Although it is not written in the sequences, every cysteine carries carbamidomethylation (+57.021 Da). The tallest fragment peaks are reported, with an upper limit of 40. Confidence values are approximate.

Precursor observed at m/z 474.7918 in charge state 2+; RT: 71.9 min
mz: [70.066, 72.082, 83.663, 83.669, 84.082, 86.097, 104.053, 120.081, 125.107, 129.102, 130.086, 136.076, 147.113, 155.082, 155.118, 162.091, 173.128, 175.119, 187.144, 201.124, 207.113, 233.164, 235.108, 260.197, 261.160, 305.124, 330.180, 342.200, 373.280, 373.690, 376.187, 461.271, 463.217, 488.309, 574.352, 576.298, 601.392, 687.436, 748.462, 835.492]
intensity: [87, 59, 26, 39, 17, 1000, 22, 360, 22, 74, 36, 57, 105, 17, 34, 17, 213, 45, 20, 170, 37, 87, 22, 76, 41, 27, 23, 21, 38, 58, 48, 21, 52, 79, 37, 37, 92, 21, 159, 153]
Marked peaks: y1 +K 147.11, y2 +I 260.20, y3 +I 373.28, y4 +D 488.31, y5 +L 601.39, y6 +F 748.46, y7 +S 835.49, b2 +LS 201.12, b4 +FL 461.27, b5 +D 576.30, y1-H2O 129.10, y1-NH3 130.09, b3-H2O 330.18, a2 173.13, internal-SF-CO 207.11, internal-FL-CO 233.16, internal-SF 235.11, internal-FL 261.16, internal-LDI 342.20, internal-FLD 376.19, internal-SFLD 463.22, immonium K-NH3 84.08, immonium L/I 86.10, immonium F 120.08
Candidate sequences:
  LSFLDIIK | high, 99%
PTMs: none
Molecular formula: C46H77N9O12
Precursor mass error: -0.1 ppm
Explained intensity: 83%
Bonds covered: 7 of 7
Species: Psylliodes chrysocephalus
Residues the ladder does not order: none

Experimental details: Species of origin: Psylliodes chrysocephalus. Recorded for this sample: material: whole body, adult females (pool of 4). The protease used was trypsin. The instrument was Q Exactive, and the fragmentation method was HCD.